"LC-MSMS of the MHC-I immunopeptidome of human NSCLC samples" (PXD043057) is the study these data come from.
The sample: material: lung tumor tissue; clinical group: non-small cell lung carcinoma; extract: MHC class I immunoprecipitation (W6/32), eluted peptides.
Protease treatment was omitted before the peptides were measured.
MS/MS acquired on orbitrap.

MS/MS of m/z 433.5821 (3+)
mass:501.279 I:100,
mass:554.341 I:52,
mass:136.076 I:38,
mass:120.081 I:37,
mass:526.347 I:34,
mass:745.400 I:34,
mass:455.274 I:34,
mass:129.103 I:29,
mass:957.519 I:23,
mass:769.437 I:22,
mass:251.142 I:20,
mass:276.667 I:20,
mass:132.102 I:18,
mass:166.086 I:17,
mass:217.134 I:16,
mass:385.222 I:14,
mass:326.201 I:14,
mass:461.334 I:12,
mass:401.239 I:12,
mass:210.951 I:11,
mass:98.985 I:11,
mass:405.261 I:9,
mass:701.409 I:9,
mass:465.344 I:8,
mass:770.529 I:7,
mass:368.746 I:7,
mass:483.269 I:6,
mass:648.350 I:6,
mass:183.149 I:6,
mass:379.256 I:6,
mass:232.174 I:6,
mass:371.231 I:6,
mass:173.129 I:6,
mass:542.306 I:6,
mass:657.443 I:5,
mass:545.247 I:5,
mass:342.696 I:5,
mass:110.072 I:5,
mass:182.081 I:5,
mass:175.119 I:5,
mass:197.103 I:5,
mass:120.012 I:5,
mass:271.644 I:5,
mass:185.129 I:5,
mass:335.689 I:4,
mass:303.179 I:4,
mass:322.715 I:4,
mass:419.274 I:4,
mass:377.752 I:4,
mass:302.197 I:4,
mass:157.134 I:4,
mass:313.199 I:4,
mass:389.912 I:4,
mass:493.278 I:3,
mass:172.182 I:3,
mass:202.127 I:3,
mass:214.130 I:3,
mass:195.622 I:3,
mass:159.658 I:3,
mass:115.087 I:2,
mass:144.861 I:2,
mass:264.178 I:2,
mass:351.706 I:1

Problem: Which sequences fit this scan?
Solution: GRIQVPFPTQR - confident, 99%

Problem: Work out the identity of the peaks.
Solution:
175.119: y1
303.179: y2
501.279: y4
251.142: y4(2+)
648.350: y5
745.400: y6
214.130: b2
455.274: b4
554.341: b5
326.201: b6(2+)
483.269: y4-H2O
197.103: b2-NH3
526.347: a5
120.081: immonium F